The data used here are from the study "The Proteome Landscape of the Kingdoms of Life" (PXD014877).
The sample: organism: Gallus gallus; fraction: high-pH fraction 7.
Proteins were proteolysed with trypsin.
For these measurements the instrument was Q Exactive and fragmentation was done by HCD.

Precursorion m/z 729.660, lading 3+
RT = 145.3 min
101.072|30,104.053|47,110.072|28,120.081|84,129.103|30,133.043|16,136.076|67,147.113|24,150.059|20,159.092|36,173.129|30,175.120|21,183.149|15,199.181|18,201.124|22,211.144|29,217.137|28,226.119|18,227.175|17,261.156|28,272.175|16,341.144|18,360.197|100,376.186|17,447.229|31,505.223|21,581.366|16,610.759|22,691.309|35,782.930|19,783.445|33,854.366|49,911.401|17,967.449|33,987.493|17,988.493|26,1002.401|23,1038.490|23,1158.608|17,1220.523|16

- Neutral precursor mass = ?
  2185.958 Da, calculated as (m/z − 1.00728) × 3.

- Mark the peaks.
  F immonium = 120.081, y1-H2O+ = 129.103, C(cam) immonium = 133.043, Y immonium = 136.076, y1+ = 147.113, W immonium = 159.092, y2+ = 261.156, y3+ = 376.186, y4+ = 505.223, b10++ = 610.759, y5+ = 691.309, y6+ = 854.366, y7+ = 967.449, b8+ = 1002.401, y8+ = 1038.490, b10+ = 1220.523

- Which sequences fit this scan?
  - TWRPGDEC[Carbamidomethyl]FALYWEDNK 0.99

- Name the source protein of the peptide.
  Tudor domain-containing protein 3 (TDRD3, Q5ZMS6, Gallus gallus), residues 644 to 660.